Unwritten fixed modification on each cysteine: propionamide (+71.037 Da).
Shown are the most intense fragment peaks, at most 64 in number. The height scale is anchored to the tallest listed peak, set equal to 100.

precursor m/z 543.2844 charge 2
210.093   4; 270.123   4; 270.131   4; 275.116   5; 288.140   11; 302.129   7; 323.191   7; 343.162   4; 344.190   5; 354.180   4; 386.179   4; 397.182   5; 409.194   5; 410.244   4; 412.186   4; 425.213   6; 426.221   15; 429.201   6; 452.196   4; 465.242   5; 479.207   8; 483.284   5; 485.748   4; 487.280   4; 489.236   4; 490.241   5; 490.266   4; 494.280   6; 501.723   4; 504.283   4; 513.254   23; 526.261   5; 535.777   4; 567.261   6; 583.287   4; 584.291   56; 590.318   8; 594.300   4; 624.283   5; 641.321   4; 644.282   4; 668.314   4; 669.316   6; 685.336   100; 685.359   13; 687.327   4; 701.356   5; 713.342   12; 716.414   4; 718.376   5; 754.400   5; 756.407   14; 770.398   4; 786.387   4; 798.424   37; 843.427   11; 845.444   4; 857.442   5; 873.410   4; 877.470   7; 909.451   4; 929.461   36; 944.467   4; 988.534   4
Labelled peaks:
  426.221 y3 +HNR
  513.254 y4 +S
  584.291 y5 +A
  685.336 y6 +T
  798.424 y7 +I
  929.461 y8 +M
  465.242 y8^2
  288.140 b3 +GVM
  409.194 y3-NH3
  567.261 y5-NH3
  668.314 y6-NH3
  270.131 b3-H2O
  397.182 TASH internal
Sequence: GVMITASHNR
Estimated confidence: 99%
PTMs: none | Formula: C44H76N16O14S | Theoretical neutral mass: 1084.5448 Da | Error: +8.7 ppm | Matched intensity: 53% | Cleavages seen: 6 of 9 | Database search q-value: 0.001 | Residues the ladder does not order: G1-V2, H8-R10

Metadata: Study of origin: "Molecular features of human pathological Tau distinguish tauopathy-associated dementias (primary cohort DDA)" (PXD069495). Origin (species): Homo sapiens. Protease: trypsin. Instrument for these spectra: timsTOF Pro.